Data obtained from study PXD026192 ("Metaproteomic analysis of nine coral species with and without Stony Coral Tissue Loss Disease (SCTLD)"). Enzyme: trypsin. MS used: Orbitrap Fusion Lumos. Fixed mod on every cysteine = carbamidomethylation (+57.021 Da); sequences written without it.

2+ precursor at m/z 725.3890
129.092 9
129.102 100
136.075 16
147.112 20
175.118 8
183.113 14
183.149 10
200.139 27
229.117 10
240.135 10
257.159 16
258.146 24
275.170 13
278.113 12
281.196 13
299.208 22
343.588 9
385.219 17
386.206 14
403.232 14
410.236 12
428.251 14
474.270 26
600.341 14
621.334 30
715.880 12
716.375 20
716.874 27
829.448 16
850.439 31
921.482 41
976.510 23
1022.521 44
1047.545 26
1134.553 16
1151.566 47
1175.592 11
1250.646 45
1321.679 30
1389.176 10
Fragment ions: no assignments
Putative IDs: no reliable match
Measured neutral mass: 1448.763 Da